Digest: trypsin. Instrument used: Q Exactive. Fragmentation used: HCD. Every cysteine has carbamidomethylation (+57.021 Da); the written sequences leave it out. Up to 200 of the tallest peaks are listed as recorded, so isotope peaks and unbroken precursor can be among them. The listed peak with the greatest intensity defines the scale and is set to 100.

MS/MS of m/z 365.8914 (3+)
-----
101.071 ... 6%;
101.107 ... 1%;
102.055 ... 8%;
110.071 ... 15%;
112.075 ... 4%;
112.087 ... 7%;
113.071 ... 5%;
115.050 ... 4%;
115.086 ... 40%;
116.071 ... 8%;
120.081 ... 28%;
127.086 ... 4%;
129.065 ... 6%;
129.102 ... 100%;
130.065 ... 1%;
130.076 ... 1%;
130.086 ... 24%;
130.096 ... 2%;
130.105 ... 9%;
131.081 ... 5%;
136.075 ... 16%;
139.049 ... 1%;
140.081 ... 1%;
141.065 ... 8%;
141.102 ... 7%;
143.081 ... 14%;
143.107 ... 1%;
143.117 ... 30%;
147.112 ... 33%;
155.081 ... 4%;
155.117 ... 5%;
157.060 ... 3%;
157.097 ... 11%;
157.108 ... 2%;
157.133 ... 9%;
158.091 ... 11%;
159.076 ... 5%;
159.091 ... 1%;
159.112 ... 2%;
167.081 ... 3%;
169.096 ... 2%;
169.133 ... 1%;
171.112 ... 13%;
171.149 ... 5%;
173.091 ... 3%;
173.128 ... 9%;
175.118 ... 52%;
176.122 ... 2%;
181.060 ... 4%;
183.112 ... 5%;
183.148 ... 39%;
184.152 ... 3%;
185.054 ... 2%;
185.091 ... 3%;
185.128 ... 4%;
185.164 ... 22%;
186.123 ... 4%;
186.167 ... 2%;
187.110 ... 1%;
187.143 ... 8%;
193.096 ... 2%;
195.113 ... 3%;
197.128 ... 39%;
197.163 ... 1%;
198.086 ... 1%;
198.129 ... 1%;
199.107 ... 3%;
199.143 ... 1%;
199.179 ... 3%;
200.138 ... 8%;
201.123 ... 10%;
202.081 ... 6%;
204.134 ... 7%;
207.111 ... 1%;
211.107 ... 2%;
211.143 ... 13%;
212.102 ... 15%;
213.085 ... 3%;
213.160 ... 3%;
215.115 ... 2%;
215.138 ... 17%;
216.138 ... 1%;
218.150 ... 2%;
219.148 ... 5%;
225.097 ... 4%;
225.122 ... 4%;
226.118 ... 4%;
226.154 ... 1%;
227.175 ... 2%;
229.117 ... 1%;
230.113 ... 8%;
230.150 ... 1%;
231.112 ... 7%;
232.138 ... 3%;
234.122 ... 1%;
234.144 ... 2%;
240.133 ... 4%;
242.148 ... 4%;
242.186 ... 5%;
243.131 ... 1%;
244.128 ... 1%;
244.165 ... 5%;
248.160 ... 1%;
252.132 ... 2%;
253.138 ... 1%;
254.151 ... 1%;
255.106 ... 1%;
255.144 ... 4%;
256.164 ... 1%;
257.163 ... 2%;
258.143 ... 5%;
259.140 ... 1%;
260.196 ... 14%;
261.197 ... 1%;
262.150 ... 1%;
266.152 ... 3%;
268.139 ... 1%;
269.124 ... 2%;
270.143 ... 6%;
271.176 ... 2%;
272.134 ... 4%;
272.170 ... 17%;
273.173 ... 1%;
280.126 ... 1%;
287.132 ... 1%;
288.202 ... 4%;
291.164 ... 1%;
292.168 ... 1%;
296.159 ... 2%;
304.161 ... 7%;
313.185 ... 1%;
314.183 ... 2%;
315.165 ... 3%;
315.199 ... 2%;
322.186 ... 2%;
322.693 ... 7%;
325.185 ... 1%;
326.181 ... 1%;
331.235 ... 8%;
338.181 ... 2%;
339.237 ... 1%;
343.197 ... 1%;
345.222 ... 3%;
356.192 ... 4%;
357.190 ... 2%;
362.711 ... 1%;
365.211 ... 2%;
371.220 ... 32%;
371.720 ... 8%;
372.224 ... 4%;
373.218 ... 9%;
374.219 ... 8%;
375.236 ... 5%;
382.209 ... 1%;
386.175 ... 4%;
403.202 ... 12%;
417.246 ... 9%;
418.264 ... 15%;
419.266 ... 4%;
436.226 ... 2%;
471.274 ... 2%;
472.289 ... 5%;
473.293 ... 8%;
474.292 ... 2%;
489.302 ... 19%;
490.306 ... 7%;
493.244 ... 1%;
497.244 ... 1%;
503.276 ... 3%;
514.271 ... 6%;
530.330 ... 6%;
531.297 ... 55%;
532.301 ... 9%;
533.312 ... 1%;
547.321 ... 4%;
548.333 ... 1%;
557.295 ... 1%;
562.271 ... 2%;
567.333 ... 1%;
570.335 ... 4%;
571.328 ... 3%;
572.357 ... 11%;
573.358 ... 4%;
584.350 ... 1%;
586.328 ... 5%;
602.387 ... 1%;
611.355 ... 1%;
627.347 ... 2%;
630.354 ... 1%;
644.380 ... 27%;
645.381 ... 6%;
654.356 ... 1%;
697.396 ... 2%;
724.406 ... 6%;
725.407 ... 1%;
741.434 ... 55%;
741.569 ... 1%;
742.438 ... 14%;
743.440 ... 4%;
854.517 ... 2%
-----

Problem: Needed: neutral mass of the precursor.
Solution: 1094.652 Da. Working: subtract the proton mass 1.00728 from the m/z, then multiply by 3.

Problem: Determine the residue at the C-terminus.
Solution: Arginine [R].

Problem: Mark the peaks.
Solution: y1 (175.118), y3 (403.202), y4 (531.297), y4++ (266.152), y5 (644.380), y5++ (322.693), y6 (741.434), y6++ (371.220), y7 (854.517), b2 (143.081), b3 (242.148), y1-H2O (157.108), y1-NH3 (158.091), y2-NH3 (272.134), y3-NH3 (386.175), y4-NH3 (514.271), y5-NH3++ (314.183), y6-NH3 (724.406), y6-NH3++ (362.711), a2 (115.086), p++ (548.333), int. PIK (339.237), immonium K (101.107), immonium R-NH3 (112.087), y1 13C (176.122), y6++ 13C (371.720), y6++ 13C2 (372.224), y4 13C (532.301), y5 13C (645.381), y6-NH3 13C (725.407), y6 13C (742.438), y6 13C2 (743.440)

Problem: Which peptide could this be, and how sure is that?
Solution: AAVIPIKNNR
P(correct): 99%
Lower-ranked matches: n/a

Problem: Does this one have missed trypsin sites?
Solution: The number of missed sites is 1: after K7.